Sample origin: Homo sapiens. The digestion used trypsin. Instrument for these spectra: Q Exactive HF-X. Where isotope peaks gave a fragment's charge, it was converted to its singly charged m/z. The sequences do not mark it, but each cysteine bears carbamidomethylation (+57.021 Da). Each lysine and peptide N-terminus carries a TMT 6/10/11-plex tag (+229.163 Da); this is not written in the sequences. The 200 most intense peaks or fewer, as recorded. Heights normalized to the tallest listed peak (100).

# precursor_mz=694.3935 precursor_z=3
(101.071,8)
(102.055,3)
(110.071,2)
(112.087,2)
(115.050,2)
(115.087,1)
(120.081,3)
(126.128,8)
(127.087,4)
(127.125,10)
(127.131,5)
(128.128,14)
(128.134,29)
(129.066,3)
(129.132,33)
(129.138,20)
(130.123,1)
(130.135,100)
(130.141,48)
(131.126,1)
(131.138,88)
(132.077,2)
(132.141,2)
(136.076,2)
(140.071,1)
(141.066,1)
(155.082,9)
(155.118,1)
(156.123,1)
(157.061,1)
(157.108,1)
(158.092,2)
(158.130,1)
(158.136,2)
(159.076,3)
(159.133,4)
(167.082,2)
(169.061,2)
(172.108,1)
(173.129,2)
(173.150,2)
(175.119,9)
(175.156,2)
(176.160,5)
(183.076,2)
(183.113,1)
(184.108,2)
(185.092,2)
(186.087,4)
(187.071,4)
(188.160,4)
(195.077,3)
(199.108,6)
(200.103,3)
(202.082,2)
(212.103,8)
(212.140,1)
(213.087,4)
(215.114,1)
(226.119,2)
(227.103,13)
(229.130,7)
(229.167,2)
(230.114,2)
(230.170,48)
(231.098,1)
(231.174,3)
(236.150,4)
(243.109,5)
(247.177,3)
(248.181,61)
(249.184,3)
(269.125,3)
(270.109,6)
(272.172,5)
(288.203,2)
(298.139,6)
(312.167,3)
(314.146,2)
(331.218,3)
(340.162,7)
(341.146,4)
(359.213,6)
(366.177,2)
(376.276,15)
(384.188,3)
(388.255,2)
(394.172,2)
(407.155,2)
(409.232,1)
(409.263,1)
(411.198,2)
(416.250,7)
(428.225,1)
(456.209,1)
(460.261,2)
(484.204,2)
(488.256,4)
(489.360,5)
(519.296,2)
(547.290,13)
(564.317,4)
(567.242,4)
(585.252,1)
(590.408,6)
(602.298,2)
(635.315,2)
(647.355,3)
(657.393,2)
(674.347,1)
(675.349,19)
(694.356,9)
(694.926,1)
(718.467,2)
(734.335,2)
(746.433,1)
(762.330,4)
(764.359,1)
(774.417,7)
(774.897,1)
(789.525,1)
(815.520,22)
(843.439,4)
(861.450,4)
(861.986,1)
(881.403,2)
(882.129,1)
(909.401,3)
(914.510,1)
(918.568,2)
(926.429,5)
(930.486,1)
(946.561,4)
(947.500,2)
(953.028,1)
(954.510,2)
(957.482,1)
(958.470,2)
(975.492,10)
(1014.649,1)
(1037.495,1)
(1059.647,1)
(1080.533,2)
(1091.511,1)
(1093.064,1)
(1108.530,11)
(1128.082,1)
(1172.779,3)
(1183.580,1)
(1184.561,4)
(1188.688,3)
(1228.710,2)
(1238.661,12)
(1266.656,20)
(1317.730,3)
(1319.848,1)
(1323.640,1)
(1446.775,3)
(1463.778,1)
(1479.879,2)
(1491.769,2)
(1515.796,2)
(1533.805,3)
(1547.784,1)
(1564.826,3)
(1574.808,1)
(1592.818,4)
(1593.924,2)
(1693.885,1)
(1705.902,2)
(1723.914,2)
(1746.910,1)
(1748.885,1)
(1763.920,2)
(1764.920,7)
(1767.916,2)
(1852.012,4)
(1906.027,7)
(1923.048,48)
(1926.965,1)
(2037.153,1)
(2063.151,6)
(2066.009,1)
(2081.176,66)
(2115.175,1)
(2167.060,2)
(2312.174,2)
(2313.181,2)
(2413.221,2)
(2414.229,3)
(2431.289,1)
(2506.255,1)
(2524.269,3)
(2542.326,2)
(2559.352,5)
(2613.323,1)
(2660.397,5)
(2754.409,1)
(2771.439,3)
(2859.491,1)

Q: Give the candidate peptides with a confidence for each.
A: EENCFKPQTIK
Conf.: 99%

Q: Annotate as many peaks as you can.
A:
| m/z | ion |
|---|---|
| 130.135 | tag reporter |
| 131.138 | tag reporter |
| 2081.176 | precursor |
| 130.141 | tag reporter |
| 230.170 | intact tag |
| 129.132 | tag reporter |
| 128.134 | tag reporter |
| 815.520 | y5 |
| 1266.656 | b6 |
| 129.138 | tag reporter |
| 376.276 | y1 |
| 128.128 | tag reporter |
| 1238.661 | a6 |
| 127.125 | tag reporter |
| 126.128 | tag reporter |
| 101.071 | imm(Q) |
| 590.408 | y3 |
| 359.213 | b1 |
| 489.360 | y2 |
| 127.131 | tag reporter |
| 488.256 | b2 |
| 1592.818 | b9 |
| 762.330 | b4 |
| 331.218 | a1 |
| 1172.779 | y6 |
| 909.401 | b5 |
| 231.174 | intact tag isotope |
| 1564.826 | a9 |
| 120.081 | imm(F) |
| 102.055 | imm(E) |
| 1491.769 | b8 |
| 602.298 | b3 |
| 1705.902 | b10 |
| 734.335 | a4 |
| 881.403 | a5 |
| 132.141 | tag reporter isotope |
| 1593.924 | y9 |
| 1479.879 | y8 |
| 718.467 | y4 |
| 460.261 | a2 |
| 861.986 | y10 2+ |
| 1574.808 | b9-H2O |
| 1463.778 | a8 |
| 1319.848 | y7 |